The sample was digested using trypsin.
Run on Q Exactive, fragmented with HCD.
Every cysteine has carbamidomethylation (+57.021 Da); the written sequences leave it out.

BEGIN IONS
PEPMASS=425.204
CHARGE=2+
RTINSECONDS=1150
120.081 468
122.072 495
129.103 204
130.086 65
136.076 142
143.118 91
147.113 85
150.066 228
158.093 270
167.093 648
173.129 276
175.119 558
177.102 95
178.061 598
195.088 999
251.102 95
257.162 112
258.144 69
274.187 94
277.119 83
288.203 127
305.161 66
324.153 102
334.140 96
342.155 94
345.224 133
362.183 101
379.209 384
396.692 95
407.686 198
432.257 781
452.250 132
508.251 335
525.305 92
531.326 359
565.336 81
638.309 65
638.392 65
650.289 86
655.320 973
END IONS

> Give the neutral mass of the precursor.
A neutral mass of 848.393 Da follows from (m/z − 1.00728) × 2.

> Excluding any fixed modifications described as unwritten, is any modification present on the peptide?
No reportable modification.

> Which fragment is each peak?
175.119 = y1 +R, 379.209 = y3 +GF, 508.251 = y4 +E, 655.320 = y5 +F, 396.692 = y6^2 +H, 195.088 = b2 +GH, 342.155 = b3 +F, 158.093 = y1-NH3, 305.161 = y2-NH3, 362.183 = y3-NH3, 167.093 = a2, 277.119 = internal FE, 334.140 = internal FEG, 120.081 = immonium F

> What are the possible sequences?
GHFEGFR
Probability: 0.98
Competing matches: none found